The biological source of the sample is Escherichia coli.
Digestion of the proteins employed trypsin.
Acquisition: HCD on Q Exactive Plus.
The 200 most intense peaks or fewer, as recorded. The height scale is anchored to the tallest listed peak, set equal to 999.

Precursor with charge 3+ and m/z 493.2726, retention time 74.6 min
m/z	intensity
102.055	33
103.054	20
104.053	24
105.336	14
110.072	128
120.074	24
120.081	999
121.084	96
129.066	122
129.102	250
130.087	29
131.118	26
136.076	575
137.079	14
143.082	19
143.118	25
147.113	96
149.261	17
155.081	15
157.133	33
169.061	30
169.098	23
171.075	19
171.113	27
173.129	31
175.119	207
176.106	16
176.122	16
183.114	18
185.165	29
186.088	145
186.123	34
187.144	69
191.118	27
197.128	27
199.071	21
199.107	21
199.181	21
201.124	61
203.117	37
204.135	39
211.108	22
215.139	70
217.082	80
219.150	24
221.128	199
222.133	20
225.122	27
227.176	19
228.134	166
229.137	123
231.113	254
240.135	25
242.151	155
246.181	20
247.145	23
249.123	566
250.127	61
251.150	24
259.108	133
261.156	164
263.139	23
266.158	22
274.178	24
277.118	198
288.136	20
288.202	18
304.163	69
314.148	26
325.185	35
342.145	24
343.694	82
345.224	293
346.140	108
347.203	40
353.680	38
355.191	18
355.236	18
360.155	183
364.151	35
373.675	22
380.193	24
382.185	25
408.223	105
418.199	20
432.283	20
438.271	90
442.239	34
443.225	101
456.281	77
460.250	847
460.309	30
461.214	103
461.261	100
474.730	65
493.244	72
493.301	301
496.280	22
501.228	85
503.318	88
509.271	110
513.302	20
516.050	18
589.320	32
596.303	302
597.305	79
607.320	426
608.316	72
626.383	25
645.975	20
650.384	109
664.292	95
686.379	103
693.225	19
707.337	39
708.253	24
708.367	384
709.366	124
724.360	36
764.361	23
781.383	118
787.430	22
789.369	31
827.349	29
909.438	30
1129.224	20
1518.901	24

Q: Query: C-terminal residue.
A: Residue: lysine (K).

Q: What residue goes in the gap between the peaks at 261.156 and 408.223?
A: Between the peaks lies a gap of 147.067, matching phenylalanine (F), for which the residue mass is 147.068.

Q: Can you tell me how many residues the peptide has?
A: Its length is 15 residues.

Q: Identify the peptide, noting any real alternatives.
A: IQLTIGAGQSTFGGK, probability 0.99

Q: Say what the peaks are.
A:
147.113 → y1
204.135 → y2
261.156 → y3
408.223 → y4
509.271 → y5
596.303 → y6
724.360 → y7
781.383 → y8
909.438 → y10
242.151 → b2
355.236 → b3
456.281 → b4
626.383 → b6
129.102 → y1-H2O
130.087 → y1-NH3
186.123 → y2-H2O
707.337 → y7-NH3
353.680 → y7-H2O 2+
764.361 → y8-NH3
382.185 → y8-H2O 2+
418.199 → y9-NH3 2+
225.122 → b2-NH3
438.271 → b4-H2O
186.088 → GAG internal
314.148 → GAGQ internal
120.081 → F immonium
121.084 → F immonium isotope
597.305 → y6 isotope

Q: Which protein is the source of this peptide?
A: Multicopper oxidase CueO (cueO, P36649), residues 48 to 62.

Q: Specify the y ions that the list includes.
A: y1, y2, y3, y4, y5, y6, y7, y8 and y10.

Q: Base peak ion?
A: The ion at m/z 120.081 is F immonium, corresponding to the immonium ion of phenylalanine.